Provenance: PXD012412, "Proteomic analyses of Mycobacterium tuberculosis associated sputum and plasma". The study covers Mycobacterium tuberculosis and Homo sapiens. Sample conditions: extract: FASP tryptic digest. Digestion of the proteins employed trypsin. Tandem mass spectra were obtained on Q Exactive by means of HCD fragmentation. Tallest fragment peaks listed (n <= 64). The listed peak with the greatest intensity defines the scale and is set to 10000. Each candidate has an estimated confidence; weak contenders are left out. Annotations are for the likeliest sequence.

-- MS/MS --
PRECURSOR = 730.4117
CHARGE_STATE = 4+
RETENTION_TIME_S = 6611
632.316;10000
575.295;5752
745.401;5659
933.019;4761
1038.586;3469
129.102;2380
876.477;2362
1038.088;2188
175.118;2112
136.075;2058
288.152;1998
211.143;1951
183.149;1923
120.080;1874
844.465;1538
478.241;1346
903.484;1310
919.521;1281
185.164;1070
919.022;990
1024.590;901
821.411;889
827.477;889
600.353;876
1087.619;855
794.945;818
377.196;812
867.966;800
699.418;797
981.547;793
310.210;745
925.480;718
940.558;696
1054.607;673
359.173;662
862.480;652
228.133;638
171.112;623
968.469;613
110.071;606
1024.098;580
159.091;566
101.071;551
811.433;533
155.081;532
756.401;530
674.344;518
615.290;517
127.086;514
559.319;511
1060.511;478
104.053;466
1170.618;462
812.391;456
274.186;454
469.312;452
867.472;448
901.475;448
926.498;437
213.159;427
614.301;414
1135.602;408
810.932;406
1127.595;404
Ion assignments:
101.071 Imm-Q
104.053 Imm-M
127.086 GP-CO internal
136.075 Imm-Y
155.081 GP internal
171.112 LG internal
175.118 y1
183.149 LP-CO internal
185.164 IV-CO internal
211.143 LP internal
213.159 IV internal
228.133 VQ internal
288.152 y5(2+)
310.210 PLV internal
359.173 MVQ internal
377.196 y3
469.312 b5
478.241 y4
575.295 y5
600.353 b6
614.301 y6-H2O
615.290 y6-NH3
632.316 y6
699.418 b7
745.401 y7
794.945 b14(2+)
827.477 b8
844.465 y8
867.472 b15-H2O(2+)
867.966 b15-NH3(2+)
876.477 b15(2+)
933.019 b16(2+)
940.558 b9
981.547 b17(2+)
1038.088 b18(2+)
1038.586 b18(2+)+i
1054.607 y10
1087.619 b19(2+)
Matches:
1. KIVGAMVQIITYRDYLPLVLGPTAMR [99%]
Formula: C134H224N34O34S2 | Share of listed intensity explained: 77% | Protein: Myeloperoxidase (MPO, P05164) | Organism: Homo sapiens | Neutral mass: 2917.618 Da | Residues whose order the peaks leave open: K1-A5, I10-D14, A24-M25